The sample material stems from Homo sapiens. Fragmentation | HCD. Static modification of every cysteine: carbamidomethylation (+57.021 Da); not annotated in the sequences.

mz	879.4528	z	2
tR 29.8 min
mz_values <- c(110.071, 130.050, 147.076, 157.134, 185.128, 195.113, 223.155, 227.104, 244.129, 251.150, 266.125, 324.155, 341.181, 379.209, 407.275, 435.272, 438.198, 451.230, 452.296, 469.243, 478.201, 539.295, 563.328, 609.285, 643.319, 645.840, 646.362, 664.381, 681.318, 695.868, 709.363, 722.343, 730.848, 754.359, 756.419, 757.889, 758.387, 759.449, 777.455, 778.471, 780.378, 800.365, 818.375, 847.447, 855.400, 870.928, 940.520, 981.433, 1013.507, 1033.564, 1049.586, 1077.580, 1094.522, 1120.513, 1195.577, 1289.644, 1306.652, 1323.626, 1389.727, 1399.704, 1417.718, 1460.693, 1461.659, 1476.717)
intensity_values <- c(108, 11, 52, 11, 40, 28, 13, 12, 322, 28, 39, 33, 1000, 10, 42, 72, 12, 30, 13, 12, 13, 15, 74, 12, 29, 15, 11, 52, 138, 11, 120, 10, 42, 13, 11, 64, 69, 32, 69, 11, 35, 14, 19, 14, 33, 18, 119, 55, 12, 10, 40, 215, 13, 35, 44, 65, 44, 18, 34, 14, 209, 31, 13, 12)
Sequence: ALLHQTLYHPDQPPQ
Probability: 99%
Modifications: none
Theoretical neutral mass: 1756.8897 Da
Matched intensity: 90%
Bonds covered: 12 of 14
Protein: KICSTOR complex protein ITFG2 (ITFG2, Q969R8)
Location: 423-437
Neutral mass: 1756.891 Da
Annotated peaks:
mz,ion
341.181,y3+
244.129,y2+
1077.580,b9+
1417.718,b12+
681.318,y6+
709.363,b12++
940.520,b8+
110.071,immonium H
563.328,b5+
435.272,b4+
758.387,b13++ 13C
777.455,b7+
757.889,b13++
981.433,y8+
664.381,b6+
147.076,y1+
1195.577,y10+
407.275,a4+
730.848,y12++
185.128,b2+
1049.586,a9+
266.125,internal-HQ
1389.727,a12+
324.155,y3-NH3+
759.449,b7-H2O+
1460.693,y12+
451.230,y4-H2O+
195.113,internal-PP
251.150,internal-LH
818.375,y7+
1323.626,y11+
870.928,p-NH3++
539.295,b9++
800.365,y7-H2O+
1399.704,b12-H2O+
478.201,internal-HPDQ
223.155,internal-LH-CO
1094.522,y9+
438.198,internal-PDQP
227.104,y2-NH3+
469.243,y4+
157.134,a2+
130.050,y1-NH3+
646.362,b6-H2O+
379.209,internal-LHQ